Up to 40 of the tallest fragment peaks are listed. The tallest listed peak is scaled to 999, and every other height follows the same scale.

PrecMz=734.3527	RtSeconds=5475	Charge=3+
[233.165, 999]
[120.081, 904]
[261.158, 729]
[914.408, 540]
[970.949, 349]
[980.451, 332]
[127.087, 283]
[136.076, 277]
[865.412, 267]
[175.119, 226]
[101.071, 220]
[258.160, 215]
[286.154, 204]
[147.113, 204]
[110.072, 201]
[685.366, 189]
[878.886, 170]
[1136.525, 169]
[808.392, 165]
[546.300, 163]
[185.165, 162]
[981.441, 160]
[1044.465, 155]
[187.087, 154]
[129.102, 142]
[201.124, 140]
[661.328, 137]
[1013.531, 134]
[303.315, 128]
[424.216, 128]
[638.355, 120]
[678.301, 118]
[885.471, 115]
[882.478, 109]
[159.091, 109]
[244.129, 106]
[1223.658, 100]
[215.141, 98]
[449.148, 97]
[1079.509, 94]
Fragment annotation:
147.11  y1 +K
424.22  y3 +YN
638.36  y5 +TL
878.89  y14^2
914.41  y15^2 +A
1044.47  y17^2 +FI
261.16  b2 +IF
970.95  b16^2
129.10  y1-H2O
244.13  y2-NH3
233.17  a2
120.08  Imm-F
136.08  Imm-Y
Leading candidate: IFIAC[Carbamidomethyl]NDEDKDLETLYNK (prob. 0.90)
Modifications: carbamidomethylation on C5
Chemical formula: C96H149N23O34S
Explained intensity: 52%
Bonds covered: 8 of 17
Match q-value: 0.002
Precursor neutral mass: 2200.036 Da
Cleavage: one end was not made by the enzyme

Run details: Digested with trypsin. Fragmentation was done with HCD.